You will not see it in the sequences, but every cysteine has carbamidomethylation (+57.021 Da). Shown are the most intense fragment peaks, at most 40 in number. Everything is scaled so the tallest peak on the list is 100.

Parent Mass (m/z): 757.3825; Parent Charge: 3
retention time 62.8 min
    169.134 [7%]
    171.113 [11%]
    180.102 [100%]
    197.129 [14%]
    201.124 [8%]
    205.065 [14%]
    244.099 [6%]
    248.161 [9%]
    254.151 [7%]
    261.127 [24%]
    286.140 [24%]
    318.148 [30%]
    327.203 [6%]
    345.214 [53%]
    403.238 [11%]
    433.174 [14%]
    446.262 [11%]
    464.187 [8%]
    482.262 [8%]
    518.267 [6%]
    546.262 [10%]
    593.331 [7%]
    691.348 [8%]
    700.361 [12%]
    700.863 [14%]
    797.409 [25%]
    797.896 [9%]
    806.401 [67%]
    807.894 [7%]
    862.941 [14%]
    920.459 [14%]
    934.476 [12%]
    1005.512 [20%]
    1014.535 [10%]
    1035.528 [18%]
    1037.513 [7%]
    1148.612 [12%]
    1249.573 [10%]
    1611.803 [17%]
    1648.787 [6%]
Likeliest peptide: IM(ox)GLDLPDGGHLTHGFFTPTK
Estimated probability: 99%
Close rivals: n/a
Mods: oxidation on M2; Precursor mass error: +2.4 ppm; Bond coverage: 13 of 20; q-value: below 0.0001; From protein: Serine hydroxymethyltransferase (Shmt, Q9W457); Position in protein: 193-213; Precursor neutral mass: 2269.126 Da; Order not fixed by the main ion series: I1-M2, P7-D8, G9-H11, H14-F16, T20-K21
Peak annotations: 171.113 is internal-GL; 197.129 is b2-CH4SO; 205.065 is internal-M(ox)G; 248.161 is y2; 254.151 is b3-CH4SO; 261.127 is b2; 286.140 is internal-GLD; 318.148 is b3; 327.203 is y3-H2O; 345.214 is y3; 433.174 is internal-M(ox)GLD; 446.262 is y4; 464.187 is internal-PDGGH; 482.262 is b5-CH4SO; 518.267 is y9++; 546.262 is b5; 593.331 is y5; 700.361 is y13++; 700.863 is y13++ 13C; 797.896 is y15-NH3++; 806.401 is y15++; 862.941 is y16++; 920.459 is y17++; 934.476 is y8; 1005.512 is y19++; 1035.528 is y9; 1148.612 is y10; 1611.803 is y15

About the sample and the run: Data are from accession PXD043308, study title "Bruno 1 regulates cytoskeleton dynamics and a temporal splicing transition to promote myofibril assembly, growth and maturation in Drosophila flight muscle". Sample: Drosophila melanogaster. Sample details: material: flight muscle. The proteins underwent trypsin digestion. The instrument in this experiment was Q Exactive HF; ions were fragmented by HCD.